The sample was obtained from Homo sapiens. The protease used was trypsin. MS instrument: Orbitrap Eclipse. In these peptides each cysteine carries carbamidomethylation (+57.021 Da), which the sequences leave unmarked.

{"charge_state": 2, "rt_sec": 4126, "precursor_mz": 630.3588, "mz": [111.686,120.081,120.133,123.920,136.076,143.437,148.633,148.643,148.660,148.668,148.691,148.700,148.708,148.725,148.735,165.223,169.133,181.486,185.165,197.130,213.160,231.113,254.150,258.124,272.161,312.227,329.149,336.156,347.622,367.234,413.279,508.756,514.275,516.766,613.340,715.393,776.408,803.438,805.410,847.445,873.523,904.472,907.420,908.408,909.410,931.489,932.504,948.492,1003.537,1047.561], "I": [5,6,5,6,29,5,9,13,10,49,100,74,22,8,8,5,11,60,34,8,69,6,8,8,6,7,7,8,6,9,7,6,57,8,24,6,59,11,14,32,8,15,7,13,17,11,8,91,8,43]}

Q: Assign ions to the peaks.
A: 136.076 = Y immonium; 169.133 = int. VP-CO; 185.165 = a2; 197.130 = int. VP; 213.160 = b2; 254.150 = int. VTA-H2O; 272.161 = int. VTA; 312.227 = b3; 336.156 = int. TAY; 413.279 = b4; 514.275 = y5; 613.340 = y6; 776.408 = y7; 847.445 = y8; 948.492 = y9; 1047.561 = y10

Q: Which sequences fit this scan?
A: VLVTAYVPNAGR
Match confidence: 0.99

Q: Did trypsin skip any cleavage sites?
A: Missed sites: 0.

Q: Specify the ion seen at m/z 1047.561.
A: m/z: 1047.561 | Ion: y10 | Description: the last 10 residues (VTAYVPNAGR), charge 1+